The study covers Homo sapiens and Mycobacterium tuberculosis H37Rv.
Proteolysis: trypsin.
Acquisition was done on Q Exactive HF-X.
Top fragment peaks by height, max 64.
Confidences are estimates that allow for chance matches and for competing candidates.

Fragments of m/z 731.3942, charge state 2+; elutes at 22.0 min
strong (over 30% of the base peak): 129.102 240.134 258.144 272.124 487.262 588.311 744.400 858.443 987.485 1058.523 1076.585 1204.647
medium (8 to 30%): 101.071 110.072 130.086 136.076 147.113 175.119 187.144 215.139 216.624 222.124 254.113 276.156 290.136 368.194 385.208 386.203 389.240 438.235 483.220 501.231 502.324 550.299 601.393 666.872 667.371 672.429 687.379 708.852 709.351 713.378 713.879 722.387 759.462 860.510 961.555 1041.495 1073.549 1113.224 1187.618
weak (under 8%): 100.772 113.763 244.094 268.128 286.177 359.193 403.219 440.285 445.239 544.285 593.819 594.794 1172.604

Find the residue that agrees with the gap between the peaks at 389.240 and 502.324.
The separation is 113.084, consistent with leucine or isoleucine (L/I) at residue mass 113.084.

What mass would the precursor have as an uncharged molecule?
1460.774 Da, obtained as 2 × (m/z − 1.00728).

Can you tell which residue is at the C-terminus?
K = lysine.

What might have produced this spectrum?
{"EKQDTTSAVLLEK": "99%"}

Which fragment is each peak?
101.071 imm. Q, 129.102 y1-H2O, 130.086 y1-NH3, 147.113 y1, 240.134 b2-H2O, 244.094 int. QD, 258.144 b2, 272.124 int. TTS-H2O, 276.156 y2, 290.136 int. TTS, 359.193 int. TSAV, 368.194 b3-H2O, 386.203 b3, 389.240 y3, 483.220 b4-H2O, 501.231 b4, 502.324 y4, 593.819 b11++, 601.393 y5, 666.872 y12++, 667.371 y12++ iso1, 672.429 y6, 722.387 precursor-H2O++, 759.462 y7, 860.510 y8, 961.555 y9, 1073.549 b10, 1076.585 y10, 1187.618 y11-NH3, 1204.647 y11

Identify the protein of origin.
Bacterioferritin BfrA (bfr, P9WPQ9, Mycobacterium tuberculosis), residues 110 to 122.